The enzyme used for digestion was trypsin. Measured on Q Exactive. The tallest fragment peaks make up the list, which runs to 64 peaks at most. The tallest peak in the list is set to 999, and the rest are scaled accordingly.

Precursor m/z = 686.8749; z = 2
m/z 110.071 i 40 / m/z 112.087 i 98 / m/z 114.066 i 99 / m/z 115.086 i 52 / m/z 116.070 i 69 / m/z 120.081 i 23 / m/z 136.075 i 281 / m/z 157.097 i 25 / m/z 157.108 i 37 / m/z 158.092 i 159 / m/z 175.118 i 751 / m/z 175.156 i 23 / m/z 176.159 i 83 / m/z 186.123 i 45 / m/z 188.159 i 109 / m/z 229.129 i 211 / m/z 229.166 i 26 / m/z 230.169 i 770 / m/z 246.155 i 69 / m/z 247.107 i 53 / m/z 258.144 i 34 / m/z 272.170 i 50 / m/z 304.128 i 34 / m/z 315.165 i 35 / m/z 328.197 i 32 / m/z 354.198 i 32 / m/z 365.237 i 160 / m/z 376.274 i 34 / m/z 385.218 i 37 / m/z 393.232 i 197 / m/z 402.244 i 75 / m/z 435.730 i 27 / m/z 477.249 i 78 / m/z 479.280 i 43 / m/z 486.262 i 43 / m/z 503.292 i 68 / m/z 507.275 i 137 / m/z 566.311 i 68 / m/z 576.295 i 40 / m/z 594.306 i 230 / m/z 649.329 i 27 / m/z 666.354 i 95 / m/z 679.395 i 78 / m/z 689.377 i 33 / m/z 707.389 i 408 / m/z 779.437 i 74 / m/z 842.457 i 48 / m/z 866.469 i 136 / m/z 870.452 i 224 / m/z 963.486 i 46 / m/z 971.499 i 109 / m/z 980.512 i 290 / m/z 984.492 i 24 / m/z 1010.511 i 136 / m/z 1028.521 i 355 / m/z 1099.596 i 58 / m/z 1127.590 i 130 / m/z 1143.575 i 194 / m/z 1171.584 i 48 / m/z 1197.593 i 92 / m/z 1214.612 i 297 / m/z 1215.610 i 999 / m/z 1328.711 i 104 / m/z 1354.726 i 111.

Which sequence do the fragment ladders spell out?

Precursor record: m/z 686.8749 | charge 2+ | neutral mass 1371.735 Da.

y ions read from the C-terminal end; the starting point is water plus a proton (19.018):
y1 175.118: +156.100 = R
y2 246.155: +71.037 = A
y ion 402.244: +156.089 = a gap, perhaps R, or G + V
y ion 503.292: +101.048 = T
y ion 666.354: +163.062 = Y
y ion 779.437: +113.083 = L/I
y ion 866.469: +87.032 = S
y ion 980.512: +114.043 = N
Delta mass, final y ion to intact peptide (MH+): 392.23 = Y with the terminal +229.16

The b-ion series, read from the N-terminus, with a start of 1.007 (one proton):
b1 393.232: +392.225 = Y with the terminal +229.16
b2 507.275: +114.043 = N
b3 594.306: +87.031 = S
b4 707.389: +113.083 = L/I
b5 870.452: +163.063 = Y
b6 971.499: +101.047 = T
b7 1028.521: +57.022 = G
b8 1127.590: +99.069 = V
Beyond the last b ion, up to the whole peptide (MH+, less water): 227.14 = a gap, perhaps A + R, or L/I + N, or Q + V

It matches [TMT6plex]-YNSLYTGVAR, which is 1371.735 Da by calculation. The masses do not tell L from I, so that choice is not read from the ladders.

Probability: 99%
Peak annotations: 230.169 cleaved tag | 175.118 y1 | 707.389 b4 | 1028.521 b7 | 980.512 y9 | 136.075 imm(Y) | 594.306 b3 | 870.452 b5 | 229.129 y2-NH3 | 393.232 b1 | 365.237 a1 | 158.092 y1-NH3 | 507.275 b2 | 866.469 y8 | 1010.511 b7-H2O | 1127.590 b8 | 971.499 b6 | 112.087 imm(R-NH3) | 666.354 y6 | 679.395 a4 | 402.244 y4 | 779.437 y7 | 246.155 y2 | 503.292 y5 | 566.311 a3 | 1099.596 a8 | 842.457 a5 | 963.486 y9-NH3 | 479.280 a2 | 486.262 y5-NH3 | 576.295 b3-H2O | 157.108 y1-H2O | 385.218 y4-NH3 | 315.165 int. NSL | 258.144 int. TGV | 689.377 b4-H2O | 328.197 y3-NH3 | 649.329 y6-NH3 | 157.097 int. GV